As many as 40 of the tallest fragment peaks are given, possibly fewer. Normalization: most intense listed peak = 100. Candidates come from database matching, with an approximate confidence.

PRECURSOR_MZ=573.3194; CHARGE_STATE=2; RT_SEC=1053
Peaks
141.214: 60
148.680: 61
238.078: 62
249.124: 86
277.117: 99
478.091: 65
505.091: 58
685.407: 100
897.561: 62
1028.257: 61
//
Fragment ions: 685.407 is y6 | 277.117 is b2 | 249.124 is a2
Peptide matches:
#1 FEALDARPVK [0.60]
Precursor neutral mass: 1144.624 Da

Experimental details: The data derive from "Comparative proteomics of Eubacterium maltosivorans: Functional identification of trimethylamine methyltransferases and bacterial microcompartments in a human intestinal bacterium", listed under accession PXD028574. The biological source of the sample is Eubacterium maltosivorans. Eubacterium maltosivorans, a human gut bacterium, was grown on different quaternary amines (carnitine, choline, betaine) and a further condition to identify proteins such as trimethylamine methyltransferases and bacterial microcompartment proteins involved in their degradation. Each condition was done in two biological replicates and analysed by shotgun proteomics. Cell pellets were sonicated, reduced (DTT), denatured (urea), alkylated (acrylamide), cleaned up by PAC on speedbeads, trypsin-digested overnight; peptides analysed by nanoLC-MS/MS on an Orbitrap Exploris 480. Experimental condition: material: cells; medium: basal medium with 2.5 g/L peptone and 2.5 g/L yeast extract; treatment: choline; dose: 20 mM; time: late exponential phase. The digesting enzyme was trypsin. Measured on Orbitrap Exploris 480 (HCD).